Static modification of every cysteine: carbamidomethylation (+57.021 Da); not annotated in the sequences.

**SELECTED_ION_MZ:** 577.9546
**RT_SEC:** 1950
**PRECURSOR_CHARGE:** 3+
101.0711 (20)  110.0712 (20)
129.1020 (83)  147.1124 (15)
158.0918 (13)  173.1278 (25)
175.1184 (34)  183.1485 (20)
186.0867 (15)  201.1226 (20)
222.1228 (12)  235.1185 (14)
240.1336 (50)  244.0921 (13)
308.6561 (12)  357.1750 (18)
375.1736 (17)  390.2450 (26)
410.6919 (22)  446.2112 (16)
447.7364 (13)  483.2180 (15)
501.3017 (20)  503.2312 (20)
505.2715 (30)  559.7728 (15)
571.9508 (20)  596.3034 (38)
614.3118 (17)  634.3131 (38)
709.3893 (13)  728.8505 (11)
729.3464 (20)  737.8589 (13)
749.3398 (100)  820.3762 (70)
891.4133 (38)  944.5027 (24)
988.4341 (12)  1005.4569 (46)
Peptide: EKQDLINAADEDSKR (almost certain, 99%)
Modifications: none | Precursor mass error: -0.9 ppm | Intensity explained: 76% | Cleavages seen: 10 of 14 | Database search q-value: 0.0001 | Protein's organism: Marchantia polymorpha | Observed mass: 1730.842 Da | Order not fixed by the main ion series: E1-K2, Q3-L5, S13-K14
Ions assigned: 749.34 [y6] | 820.38 [y7] | 240.13 [b2-H2O] | 1005.46 [y9] | 596.30 [b5-H2O] | 891.41 [y8] | 634.31 [y5] | 175.12 [y1] | 505.27 [y4] | 390.25 [y3] | 410.69 [y7++] | 729.35 [y13-NH3++] | 571.95 [prec-H2O+++] | 503.23 [y9++] | 101.07 [Q immonium] | 357.18 [QDL internal] | 375.17 [y6++] | 614.31 [b5] | 446.21 [y8++] | 483.22 [b4-H2O] | 186.09 [NA internal] | 559.77 [y10++] | 158.09 [y1-NH3] | 709.39 [b6-H2O] | 737.86 [y13++] | 447.74 [b8-H2O++] | 244.09 [QD internal] | 308.66 [y5-H2O++] | 988.43 [y9-NH3] | 728.85 [y13-H2O++]

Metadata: organism=Marchantia polymorpha. Sample conditions: run type: fraction series; material: thallus with rhizoids; pooled conditions: Tak-1, Tak-2, Mpfer-1, Mpmri-1; extract: strong cation exchange fractionation; fraction: SCX fraction 7. Enzymatic digestion was performed using trypsin. For these measurements the instrument was Q Exactive Plus and fragmentation was done by HCD.